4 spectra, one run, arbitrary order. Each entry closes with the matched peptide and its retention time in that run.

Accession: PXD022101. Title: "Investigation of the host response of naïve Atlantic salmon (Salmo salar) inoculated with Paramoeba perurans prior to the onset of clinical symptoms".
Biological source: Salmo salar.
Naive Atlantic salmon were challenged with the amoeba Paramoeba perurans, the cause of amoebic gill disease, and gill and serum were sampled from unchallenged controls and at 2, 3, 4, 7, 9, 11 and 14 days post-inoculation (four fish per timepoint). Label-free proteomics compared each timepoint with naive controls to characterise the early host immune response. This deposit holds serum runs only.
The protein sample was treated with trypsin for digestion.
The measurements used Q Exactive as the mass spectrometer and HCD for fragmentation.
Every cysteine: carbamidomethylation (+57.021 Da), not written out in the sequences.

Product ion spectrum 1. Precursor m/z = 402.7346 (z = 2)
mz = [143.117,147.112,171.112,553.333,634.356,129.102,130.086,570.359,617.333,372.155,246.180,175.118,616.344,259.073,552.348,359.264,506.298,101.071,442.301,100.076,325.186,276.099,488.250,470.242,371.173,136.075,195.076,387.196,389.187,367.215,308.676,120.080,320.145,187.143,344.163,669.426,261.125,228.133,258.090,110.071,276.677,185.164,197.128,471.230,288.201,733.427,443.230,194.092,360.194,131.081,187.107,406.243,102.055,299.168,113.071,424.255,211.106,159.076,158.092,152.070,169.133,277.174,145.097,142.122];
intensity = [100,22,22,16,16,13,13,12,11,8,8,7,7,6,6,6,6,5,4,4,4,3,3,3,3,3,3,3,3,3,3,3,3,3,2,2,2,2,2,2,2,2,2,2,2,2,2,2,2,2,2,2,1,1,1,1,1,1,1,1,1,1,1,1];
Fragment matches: 101.071 immonium Q; 129.102 y1-H2O; 130.086 y1-NH3; 143.117 a2; 147.112 y1; 171.112 b2; 228.133 int. VQ; 246.180 y2; 261.125 int. M[Oxidation]L; 276.099 int. QM[Oxidation]; 299.168 b3; 359.264 y3; 360.194 int. M[Oxidation]LV; 367.215 y6++; 389.187 int. QM[Oxidation]L; 442.301 y4-CH4SO; 488.250 int. VQM[Oxidation]L; 506.298 y4; 570.359 y5-CH4SO; 617.333 y5-NH3; 634.356 y5; 669.426 y6-CH4SO; 733.427 y6
Best match: AVQM[Oxidation]LVK, probability 99%
RT (min): 11.6

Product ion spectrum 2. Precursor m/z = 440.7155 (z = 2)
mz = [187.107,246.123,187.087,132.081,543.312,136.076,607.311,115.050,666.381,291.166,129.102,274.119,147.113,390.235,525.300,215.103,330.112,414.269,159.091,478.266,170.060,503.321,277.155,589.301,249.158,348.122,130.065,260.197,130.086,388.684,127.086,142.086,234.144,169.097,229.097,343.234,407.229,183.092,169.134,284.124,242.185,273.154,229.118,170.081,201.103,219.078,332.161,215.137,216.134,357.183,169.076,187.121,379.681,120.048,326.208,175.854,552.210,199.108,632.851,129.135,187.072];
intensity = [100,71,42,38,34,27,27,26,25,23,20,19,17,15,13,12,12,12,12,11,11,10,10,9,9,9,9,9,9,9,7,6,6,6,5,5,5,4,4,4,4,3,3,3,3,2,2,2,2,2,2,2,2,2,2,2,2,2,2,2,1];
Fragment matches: 129.102 y1-H2O; 130.086 y1-NH3; 147.113 y1; 159.091 immonium W; 242.185 y2-H2O; 246.123 a2; 260.197 y2; 274.119 b2; 330.112 int. EAM[Oxidation]-H2O; 332.161 int. AM[Oxidation]L; 343.234 y3-CH4SO; 348.122 int. EAM[Oxidation]; 388.684 y6-NH3++; 407.229 y3; 414.269 y4-CH4SO; 478.266 y4; 543.312 y5-CH4SO; 589.301 y5-H2O; 607.311 y5
Best match: SWEAM[Oxidation]LK, probability 99%
Probable second peptide in the scan: DVYLVGSK (2+, m/z 440.74): 215.103 b2; 234.144 y2; 291.166 y3; 390.235 y4; 503.321 y5; 666.381 y6
RT (min): 21.0

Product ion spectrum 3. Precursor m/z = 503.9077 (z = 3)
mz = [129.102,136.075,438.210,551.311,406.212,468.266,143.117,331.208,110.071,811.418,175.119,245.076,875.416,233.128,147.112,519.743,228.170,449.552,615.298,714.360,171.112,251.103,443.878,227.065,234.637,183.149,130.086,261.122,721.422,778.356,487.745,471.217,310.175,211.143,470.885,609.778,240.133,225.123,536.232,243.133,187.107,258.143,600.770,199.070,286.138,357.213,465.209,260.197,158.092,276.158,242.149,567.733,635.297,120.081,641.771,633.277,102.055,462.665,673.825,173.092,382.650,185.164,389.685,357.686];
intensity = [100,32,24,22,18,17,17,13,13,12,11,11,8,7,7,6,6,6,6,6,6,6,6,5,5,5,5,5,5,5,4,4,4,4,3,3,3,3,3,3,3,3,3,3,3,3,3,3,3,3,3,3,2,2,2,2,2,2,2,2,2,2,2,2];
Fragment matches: 102.055 immonium E; 110.071 immonium H; 136.075 immonium Y; 158.092 y1-NH3; 175.119 y1; 211.143 b2-NH3; 228.170 b2; 234.637 y4++; 331.208 y3; 357.213 b3; 357.686 y6-CH4SO++; 389.685 y6++; 406.212 y7-CH4SO++; 438.210 y7++; 468.266 y4; 470.885 y11+++; 471.217 y11+++ M+1; 487.745 y8-CH4SO++; 519.743 y8++; 536.232 int. KEDY; 609.778 y10-CH4SO++; 615.298 y5; 635.297 b5; 641.771 y10++; 778.356 y6; 811.418 y7-CH4SO; 875.416 y7
Best match: VKEDYPYM[Oxidation]HGVR, probability 99%
RT (min): 19.9

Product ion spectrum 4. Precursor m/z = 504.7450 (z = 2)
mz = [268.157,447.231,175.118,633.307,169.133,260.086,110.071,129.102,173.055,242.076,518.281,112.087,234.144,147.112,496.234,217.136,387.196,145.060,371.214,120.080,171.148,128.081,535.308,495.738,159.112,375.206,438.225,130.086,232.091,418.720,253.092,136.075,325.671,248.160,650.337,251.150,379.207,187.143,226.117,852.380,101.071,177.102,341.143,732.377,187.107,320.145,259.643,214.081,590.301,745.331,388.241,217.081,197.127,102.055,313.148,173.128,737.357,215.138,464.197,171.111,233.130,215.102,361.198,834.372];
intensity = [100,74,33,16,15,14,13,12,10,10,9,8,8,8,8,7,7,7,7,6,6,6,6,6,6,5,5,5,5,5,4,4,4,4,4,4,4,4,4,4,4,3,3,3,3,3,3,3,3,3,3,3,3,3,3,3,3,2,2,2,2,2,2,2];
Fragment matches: 112.087 immonium R-NH3; 120.080 immonium F; 145.060 a2; 159.112 int. SV-CO; 173.055 b2; 175.118 y1; 187.107 int. SV; 215.102 int. VD; 232.091 a3; 242.076 b3-H2O; 259.643 y4-NH3++; 260.086 b3; 268.157 y4++; 325.671 y5++; 341.143 b4-H2O; 361.198 int. FGR; 371.214 y3-NH3; 375.206 y6++; 388.241 y3; 418.720 y7++; 438.225 y8-H2O++; 447.231 y8++; 495.738 precursor-H2O++; 496.234 precursor-NH3++; 518.281 y4-NH3; 535.308 y4; 633.307 y5-NH3; 650.337 y5; 732.377 y6-NH3; 834.372 b8
Best match: DGSVDFGRR, probability 99%
RT (min): 11.7